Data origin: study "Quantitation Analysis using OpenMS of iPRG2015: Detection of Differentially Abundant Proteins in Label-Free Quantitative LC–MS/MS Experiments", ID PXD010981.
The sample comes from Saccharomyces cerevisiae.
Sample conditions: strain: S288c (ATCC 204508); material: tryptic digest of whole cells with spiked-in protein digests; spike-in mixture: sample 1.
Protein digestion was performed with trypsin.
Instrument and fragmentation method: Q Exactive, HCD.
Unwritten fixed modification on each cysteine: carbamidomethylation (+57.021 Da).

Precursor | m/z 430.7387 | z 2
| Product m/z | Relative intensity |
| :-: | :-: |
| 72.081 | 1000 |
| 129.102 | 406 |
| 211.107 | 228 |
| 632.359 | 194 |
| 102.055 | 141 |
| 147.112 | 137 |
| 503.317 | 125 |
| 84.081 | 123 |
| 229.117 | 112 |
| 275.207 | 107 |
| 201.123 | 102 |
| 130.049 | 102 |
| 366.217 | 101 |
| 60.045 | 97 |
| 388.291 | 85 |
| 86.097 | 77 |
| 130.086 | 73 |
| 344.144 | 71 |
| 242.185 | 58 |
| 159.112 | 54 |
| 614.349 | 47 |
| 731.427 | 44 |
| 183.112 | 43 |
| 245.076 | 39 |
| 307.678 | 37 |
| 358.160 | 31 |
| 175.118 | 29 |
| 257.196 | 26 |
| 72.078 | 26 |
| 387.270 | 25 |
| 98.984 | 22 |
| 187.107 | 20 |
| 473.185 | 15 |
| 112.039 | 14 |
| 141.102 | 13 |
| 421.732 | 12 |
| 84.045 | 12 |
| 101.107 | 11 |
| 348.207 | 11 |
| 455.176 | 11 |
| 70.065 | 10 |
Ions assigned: [(147.112, "y_1 +K"), (275.207, "y_2 +K"), (388.291, "y_3 +I"), (503.317, "y_4 +D"), (632.359, "y_5 +E"), (731.427, "y_6 +V"), (366.217, "y_6++"), (130.049, "b_1 +(+42.01)-S"), (229.117, "b_2 +V"), (358.160, "b_3 +E"), (473.185, "b_4 +D"), (129.102, "y_1-H2O"), (130.086, "y_1-NH3"), (257.196, "y_2-H2O"), (614.349, "y_5-H2O"), (307.678, "y_5-H2O++"), (211.107, "b_2-H2O"), (455.176, "b_4-H2O"), (102.055, "a_1"), (201.123, "a_2"), (421.732, "precursor-H2O++"), (242.185, "int IK"), (245.076, "int ED"), (344.144, "int VED"), (60.045, "S immonium"), (72.081, "V immonium"), (84.045, "E-H2O immonium"), (84.081, "K-NH3 immonium"), (86.097, "L/I immonium"), (101.107, "K immonium")]
First choice: (+42.01)-SVEDIKK
Certainty: 0.65
Runners-up: (+42.01)-SVEDLKK (0.35)